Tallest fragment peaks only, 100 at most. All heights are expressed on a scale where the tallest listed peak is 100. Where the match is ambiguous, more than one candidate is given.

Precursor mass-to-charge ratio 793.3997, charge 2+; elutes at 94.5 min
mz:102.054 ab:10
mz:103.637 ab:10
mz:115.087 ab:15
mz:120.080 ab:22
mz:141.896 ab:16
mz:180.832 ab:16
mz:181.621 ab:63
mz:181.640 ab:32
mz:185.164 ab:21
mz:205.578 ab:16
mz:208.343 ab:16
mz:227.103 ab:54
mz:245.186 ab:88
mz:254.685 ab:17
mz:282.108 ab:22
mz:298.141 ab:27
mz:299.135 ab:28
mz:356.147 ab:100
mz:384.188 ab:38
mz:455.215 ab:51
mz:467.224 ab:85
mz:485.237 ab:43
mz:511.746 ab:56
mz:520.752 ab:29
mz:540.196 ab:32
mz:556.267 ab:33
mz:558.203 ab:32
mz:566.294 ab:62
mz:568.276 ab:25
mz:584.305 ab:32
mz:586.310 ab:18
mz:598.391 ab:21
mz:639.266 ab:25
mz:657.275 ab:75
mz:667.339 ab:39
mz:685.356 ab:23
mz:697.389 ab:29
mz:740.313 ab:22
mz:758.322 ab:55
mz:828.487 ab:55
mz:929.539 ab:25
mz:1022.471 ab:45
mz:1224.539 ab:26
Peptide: DSPEEVTPASQTVLL
Assignment confidence: strong, 90%
Mods: none
Formula: C68H112N16O27
Neutral mass: 1584.785 Da
Termini: one end was not made by the enzyme
Residues whose order the peaks leave open: D1-E5, P8-V13
Ion assignments: immonium E = 102.054, y2 = 245.186, b3-H2O = 282.108, internal-PEE = 356.147, internal-PASQ = 384.188, internal-PEEV = 455.215, internal-PASQT = 485.237, b5-H2O = 540.196, internal-PEEVT = 556.267, b5 = 558.203, internal-PASQTV = 584.305, b6-H2O = 639.266, b6 = 657.275, b7-H2O = 740.313, b7 = 758.322, y8 = 828.487, y9 = 929.539, b12-H2O = 1224.539

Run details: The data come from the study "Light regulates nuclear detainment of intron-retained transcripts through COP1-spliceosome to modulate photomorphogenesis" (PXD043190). Source species: Arabidopsis thaliana. The protease used was trypsin. Spectra were acquired by HCD fragmentation; the instrument was Orbitrap Fusion.